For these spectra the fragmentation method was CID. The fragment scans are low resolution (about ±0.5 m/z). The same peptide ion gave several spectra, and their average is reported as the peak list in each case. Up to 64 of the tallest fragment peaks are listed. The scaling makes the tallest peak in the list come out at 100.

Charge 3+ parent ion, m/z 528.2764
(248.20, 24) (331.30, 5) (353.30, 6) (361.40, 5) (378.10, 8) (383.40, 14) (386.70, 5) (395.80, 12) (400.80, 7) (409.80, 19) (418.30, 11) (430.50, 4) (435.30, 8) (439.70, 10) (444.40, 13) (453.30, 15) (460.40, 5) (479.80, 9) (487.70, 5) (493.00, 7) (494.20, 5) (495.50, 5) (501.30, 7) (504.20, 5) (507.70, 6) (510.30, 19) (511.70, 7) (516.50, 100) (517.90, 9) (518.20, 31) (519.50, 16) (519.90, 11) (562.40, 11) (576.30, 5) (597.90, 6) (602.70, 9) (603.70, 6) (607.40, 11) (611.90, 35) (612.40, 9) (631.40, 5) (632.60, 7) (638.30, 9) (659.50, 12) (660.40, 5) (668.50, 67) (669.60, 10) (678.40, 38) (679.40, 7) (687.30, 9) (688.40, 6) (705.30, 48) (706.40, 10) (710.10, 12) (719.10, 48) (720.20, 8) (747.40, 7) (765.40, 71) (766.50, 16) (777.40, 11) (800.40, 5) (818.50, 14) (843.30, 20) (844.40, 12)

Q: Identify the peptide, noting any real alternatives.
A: QFTAQEISAM[Oxidation]VLTK, probability 0.99

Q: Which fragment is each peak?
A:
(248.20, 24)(y2) (331.30, 5)(?) (353.30, 6)(?) (361.40, 5)(y3) (378.10, 8)(?) (383.40, 14)(y7^2) (386.70, 5)(?) (395.80, 12)(?) (400.80, 7)(?) (409.80, 19)(b7^2) (418.30, 11)(?) (430.50, 4)(?) (435.30, 8)(?) (439.70, 10)(y8^2) (444.40, 13)(b8-H2O^2) (453.30, 15)(b8^2) (460.40, 5)(y4) (479.80, 9)(b9-H2O^2) (487.70, 5)(?) (493.00, 7)(?) (494.20, 5)(?) (495.50, 5)(?) (501.30, 7)(?) (504.20, 5)(y9^2) (507.70, 6)(?) (510.30, 19)(?) (511.70, 7)(?) (516.50, 100)(?) (517.90, 9)(?) (518.20, 31)(?) (519.50, 16)(?) (519.90, 11)(?) (562.40, 11)(b10^2) (576.30, 5)(b5) (597.90, 6)(?) (602.70, 9)(?) (603.70, 6)(?) (607.40, 11)(y5) (611.90, 35)(b11^2) (612.40, 9)(?) (631.40, 5)(?) (632.60, 7)(?) (638.30, 9)(?) (659.50, 12)(b12-H2O^2) (660.40, 5)(?) (668.50, 67)(b12^2) (669.60, 10)(?) (678.40, 38)(y6) (679.40, 7)(y6 13C) (687.30, 9)(b6-H2O) (688.40, 6)(?) (705.30, 48)(b6) (706.40, 10)(b6 13C) (710.10, 12)(b13-H2O^2) (719.10, 48)(b13^2) (720.20, 8)(?) (747.40, 7)(y7-H2O) (765.40, 71)(y7) (766.50, 16)(y7 13C) (777.40, 11)(?) (800.40, 5)(b7-H2O) (818.50, 14)(b7) (843.30, 20)(?) (844.40, 12)(?)

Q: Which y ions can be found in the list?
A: y2, y3, y4, y5, y6, y7, y8 and y9.

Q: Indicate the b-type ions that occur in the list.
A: b5, b6, b7, b8, b10, b11, b12 and b13.